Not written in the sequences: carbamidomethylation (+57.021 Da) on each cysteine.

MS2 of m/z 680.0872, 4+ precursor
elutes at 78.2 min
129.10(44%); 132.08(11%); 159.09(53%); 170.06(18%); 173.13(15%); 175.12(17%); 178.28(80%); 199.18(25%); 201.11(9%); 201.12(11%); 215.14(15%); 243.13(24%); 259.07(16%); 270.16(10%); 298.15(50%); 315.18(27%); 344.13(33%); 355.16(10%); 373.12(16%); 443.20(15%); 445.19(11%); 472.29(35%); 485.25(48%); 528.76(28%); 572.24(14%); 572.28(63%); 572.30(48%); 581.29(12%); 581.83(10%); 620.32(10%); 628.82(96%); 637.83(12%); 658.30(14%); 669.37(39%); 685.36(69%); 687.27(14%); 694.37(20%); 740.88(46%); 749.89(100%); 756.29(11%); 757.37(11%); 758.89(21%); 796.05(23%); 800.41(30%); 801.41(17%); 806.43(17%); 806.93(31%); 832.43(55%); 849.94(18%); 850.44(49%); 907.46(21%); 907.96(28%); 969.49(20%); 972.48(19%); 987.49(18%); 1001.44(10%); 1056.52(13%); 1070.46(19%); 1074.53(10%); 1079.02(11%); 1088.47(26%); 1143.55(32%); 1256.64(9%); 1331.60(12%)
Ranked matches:
1) WKPMDVEDSLELLSSHYTNPTVR - very strong
PTMs: none | Elemental formula: C120H185N31O39S | Mass error: +1.1 ppm | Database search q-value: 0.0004 | Organism: Homo sapiens
Identified fragments: immonium W (159.09), SL-CO internal (173.13), y1 (175.12), SL internal (201.12), LE-CO internal (215.14), LE internal (243.13), b2-NH3 (298.15), b2 (315.18), PMD internal (344.13), PMDV internal (443.20), EDSL internal (445.19), y4 (472.29), y8-H2O(2+) (485.25), y9-H2O(2+) (528.76), PMDVE internal (572.24), y10-H2O(2+) (572.28), y10(2+) (581.29), y11-H2O(2+) (628.82), y11(2+) (637.83), b5 (658.30), y6-H2O (669.37), y12-H2O(2+) (685.36), PMDVED internal (687.27), y12(2+) (694.37), y13-H2O(2+) (749.89), b6 (757.37), y13(2+) (758.89), y14-H2O(2+) (806.43), y14-H2O(2+) iso1 (806.93), y7-H2O (832.43), y15-H2O(2+) (849.94), y7 (850.44), y16-H2O(2+) (907.46), y16-H2O(2+) iso1 (907.96), y8-H2O (969.49), y8 (987.49), b8 (1001.44), y9-H2O (1056.52), b9-H2O (1070.46), y9 (1074.53), y19-H2O(2+) (1079.02), b9 (1088.47), y10-H2O (1143.55), y11-H2O (1256.64)

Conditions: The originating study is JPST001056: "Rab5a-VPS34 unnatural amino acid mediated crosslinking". The sample was taken from Homo sapiens. The study maps where GTP-bound Rab5a binds the human VPS34 lipid kinase complex II, using a Rab5a mutant carrying the crosslinking unnatural amino acid BrCO6K at position 84. Purified VPS34 alone or complex II was incubated with Rab5a-GTP-BrCO6K. The crosslinked gel band near 126 kDa from each reaction was analysed by LC-MS/MS to identify crosslinked residues. The sample: material: SDS-PAGE gel band of crosslinked product (~126 kDa); treatment: crosslinking with Rab5a(Q79L)-GTP carrying BrCO6K at position 84; crosslinking partner: VPS34 complex II. Proteins were proteolysed with trypsin. MS used: Orbitrap Fusion Lumos.